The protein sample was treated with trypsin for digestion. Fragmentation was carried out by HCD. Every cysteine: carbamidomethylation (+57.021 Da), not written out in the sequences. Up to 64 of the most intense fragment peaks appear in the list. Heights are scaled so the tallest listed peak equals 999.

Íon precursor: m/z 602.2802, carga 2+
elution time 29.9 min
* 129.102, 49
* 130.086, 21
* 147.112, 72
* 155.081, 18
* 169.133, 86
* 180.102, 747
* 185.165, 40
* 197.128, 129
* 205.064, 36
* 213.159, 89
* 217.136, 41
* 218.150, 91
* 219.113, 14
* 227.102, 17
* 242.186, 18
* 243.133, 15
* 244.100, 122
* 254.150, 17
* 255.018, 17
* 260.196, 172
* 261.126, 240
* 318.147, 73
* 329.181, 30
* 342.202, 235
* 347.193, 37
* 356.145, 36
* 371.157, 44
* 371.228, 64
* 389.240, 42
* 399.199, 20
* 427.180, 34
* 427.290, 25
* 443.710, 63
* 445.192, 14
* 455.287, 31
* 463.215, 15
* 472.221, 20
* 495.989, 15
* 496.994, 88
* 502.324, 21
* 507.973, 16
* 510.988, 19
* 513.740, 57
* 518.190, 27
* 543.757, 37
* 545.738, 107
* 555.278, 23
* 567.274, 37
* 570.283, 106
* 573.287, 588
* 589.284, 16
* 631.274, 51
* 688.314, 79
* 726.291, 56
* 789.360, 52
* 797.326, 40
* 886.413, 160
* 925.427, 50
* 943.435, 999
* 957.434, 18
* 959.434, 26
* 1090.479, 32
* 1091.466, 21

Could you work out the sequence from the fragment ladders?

The precursor at m/z 602.2802 with charge 2+ has a neutral mass of 1202.546 Da.

y series | from C-terminus | start H2O + H+ (19.018):
y1 147.112: +128.094 = K
y2 218.150: +71.038 = A
y3 347.193: +129.043 = E
y5 573.287: +226.094 = a gap (could be E + P, in either order)
y6 688.314: +115.027 = D
y7 789.360: +101.046 = T
y8 886.413: +97.053 = P
y9 943.435: +57.022 = G
y10 1090.479: +147.044 = M(+15.99)
Difference between MH+ and the last y ion: 113.07 = L/I

We read the b series from the N-terminus, starting from a proton (1.007):
b2 261.126: +260.119 = a gap (could be L/I + M(+15.99), or P + Y, in either order)
b3 318.147: +57.021 = G
b(n) 631.274: +313.127 = an unassigned stretch

Result: LM[+15.9949]GPTD<226.094>EAK, incomplete where a mass is shown. L is written for L/I.

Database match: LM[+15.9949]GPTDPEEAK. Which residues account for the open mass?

- PE: calculated 226.095, observed 226.094
Total: 1202.549 Da calculated, 1202.546 Da from the precursor.

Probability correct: 99%
Explained peaks: y1-H2O 129.102, y1-NH3 130.086, y1 147.112, internal GP 155.081, b2-CH4SO 197.128, internal M[+15.9949]G 205.064, y2 218.150, internal PE 227.102, b3-CH4SO 254.150, b2 261.126, b3 318.147, y3-H2O 329.181, y3 347.193, internal PEE 356.145, internal GPTD 371.157, internal PEEA 427.180, y8++ 443.710, y9-H2O++ 463.215, y9++ 472.221, y10-CH4SO++ 513.740, y10++ 545.738, y5-H2O 555.278, b6-CH4SO 567.274, precursor-CH4SO++ 570.283, y5 573.287, b6 631.274, y6 688.314, y7 789.360, y8 886.413, y9-H2O 925.427, y9 943.435, y10 1090.479